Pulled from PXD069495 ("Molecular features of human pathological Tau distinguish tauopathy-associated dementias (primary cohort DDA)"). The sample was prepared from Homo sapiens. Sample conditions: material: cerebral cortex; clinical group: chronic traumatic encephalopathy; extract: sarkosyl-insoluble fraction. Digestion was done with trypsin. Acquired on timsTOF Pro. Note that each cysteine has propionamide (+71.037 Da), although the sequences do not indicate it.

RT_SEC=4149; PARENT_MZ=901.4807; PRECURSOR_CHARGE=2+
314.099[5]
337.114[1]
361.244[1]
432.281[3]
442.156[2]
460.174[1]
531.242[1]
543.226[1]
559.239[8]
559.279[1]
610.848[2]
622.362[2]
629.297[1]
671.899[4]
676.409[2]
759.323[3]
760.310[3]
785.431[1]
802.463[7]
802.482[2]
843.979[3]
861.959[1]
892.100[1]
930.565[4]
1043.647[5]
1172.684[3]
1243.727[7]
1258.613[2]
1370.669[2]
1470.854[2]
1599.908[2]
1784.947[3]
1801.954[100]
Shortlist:
1. DSEQVAELKQELATLK	0.99
PTMs: none | Formula: C77H132N20O29 | Error: -0.0 ppm | Matched intensity: 90% | Bonds covered: 12 of 15 | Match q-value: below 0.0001 | From protein: General vesicular transport factor p115 (USO1, O60763) | Protein positions: 783-798 | Taxon: Homo sapiens | Measured neutral mass: 1800.947 Da | Residues the ladder does not order: Q10-E11, T14-K16
Fragment ions: {"1801.954": "prec", "559.239": "b5", "802.463": "y7", "1243.727": "y11", "314.099": "b3-H2O", "1043.647": "y9", "671.899": "y12++", "930.565": "y8", "843.979": "y15++", "432.281": "y4", "1172.684": "y10", "759.323": "b7", "1470.854": "y13", "1599.908": "y14", "1370.669": "b12", "622.362": "y11++", "442.156": "b4-H2O", "460.174": "b4", "361.244": "y3", "785.431": "y7-NH3", "531.242": "a5", "629.297": "b11++"}